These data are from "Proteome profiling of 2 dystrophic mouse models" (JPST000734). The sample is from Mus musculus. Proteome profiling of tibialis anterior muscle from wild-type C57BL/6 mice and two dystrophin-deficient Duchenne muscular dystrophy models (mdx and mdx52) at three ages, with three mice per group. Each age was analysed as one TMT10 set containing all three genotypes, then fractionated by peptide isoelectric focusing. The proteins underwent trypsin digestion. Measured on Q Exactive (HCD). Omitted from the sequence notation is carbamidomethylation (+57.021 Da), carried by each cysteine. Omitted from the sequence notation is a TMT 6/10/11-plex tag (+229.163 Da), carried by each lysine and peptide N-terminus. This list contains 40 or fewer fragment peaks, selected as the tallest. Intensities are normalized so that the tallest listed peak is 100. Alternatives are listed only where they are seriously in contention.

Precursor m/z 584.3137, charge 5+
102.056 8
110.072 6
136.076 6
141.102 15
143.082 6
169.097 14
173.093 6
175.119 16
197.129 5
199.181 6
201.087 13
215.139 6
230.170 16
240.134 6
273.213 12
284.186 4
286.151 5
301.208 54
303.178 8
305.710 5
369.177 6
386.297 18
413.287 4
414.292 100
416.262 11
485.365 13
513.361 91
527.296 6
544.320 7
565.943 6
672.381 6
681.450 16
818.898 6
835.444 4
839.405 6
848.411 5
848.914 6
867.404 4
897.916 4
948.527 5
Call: ALVPAAELLDSGVISHELYQQLQR and a calcium ion in place of two protons (+37.947 Da), position not fixed by the fragments
Confidence: fairly high, 90%
From protein: Plectin (Plec, Q9QXS1) | Observed mass: 2916.532 Da
Ions assigned: immonium E (102.06) | immonium H (110.07) | immonium Y (136.08) | internal-PA-CO (141.10) | internal-AA (143.08) | internal-PA (169.10) | internal-AE-CO (173.09) | y1 (175.12) | internal-VP (197.13) | internal-AE (201.09) | cleaved tag (230.17) | internal-PAA (240.13) | a1 (273.21) | y2-NH3 (286.15) | b1 (301.21) | y2 (303.18) | internal-PAAE (369.18) | a2 (386.30) | b2 (414.29) | y3 (416.26) | a3 (485.37) | b3 (513.36) | y4-NH3 (527.30) | y4 (544.32) | y14+++ (565.94) | y5 (672.38) | b5 (681.45) | y6 (835.44) | y14-H2O++ (839.41) | y14++ (848.41) | y14++ iso1 (848.91) | y7 (948.53)